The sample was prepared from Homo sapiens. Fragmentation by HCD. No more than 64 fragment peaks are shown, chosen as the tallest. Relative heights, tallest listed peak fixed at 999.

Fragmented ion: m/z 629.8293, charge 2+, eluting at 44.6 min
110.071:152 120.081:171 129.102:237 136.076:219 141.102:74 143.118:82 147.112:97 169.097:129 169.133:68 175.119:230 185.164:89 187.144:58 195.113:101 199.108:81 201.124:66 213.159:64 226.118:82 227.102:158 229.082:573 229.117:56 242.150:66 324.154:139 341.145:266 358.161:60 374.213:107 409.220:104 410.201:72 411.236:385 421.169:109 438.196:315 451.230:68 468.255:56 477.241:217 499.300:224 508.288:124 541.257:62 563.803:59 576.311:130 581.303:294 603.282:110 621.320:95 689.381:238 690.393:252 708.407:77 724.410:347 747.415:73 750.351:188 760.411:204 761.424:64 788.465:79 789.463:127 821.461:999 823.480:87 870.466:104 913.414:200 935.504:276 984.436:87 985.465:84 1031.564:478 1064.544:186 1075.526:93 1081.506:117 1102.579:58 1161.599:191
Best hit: PPENPPQPQVR
Confidence in the match: 99%
Modifications: none
Elemental formula: C55H87N17O17
Error: -2.0 ppm
Intensity explained: 42%
Bond coverage: 8 of 10
From protein: Interleukin-12 receptor subunit beta-1 (IL12RB1, P42701)
Location: 232-242
Species: Homo sapiens
Measured neutral mass: 1257.644 Da
Order not fixed by the main ion series: P6-Q7, P8-Q9
Matched peaks: y7 821.461, y7(2+) 411.236, y6 724.410, b4 438.196, y10(2+) 581.303, y8 935.504, int. PEN 341.145, y1 175.119, y4 499.300, y10 1161.599, y9 1064.544, b3 324.154, b4-NH3 421.169, b2 195.113, precursor-NH3(2+) 621.320, b9 985.465, a4 410.201, int. PQPQ 451.230, y8(2+) 468.255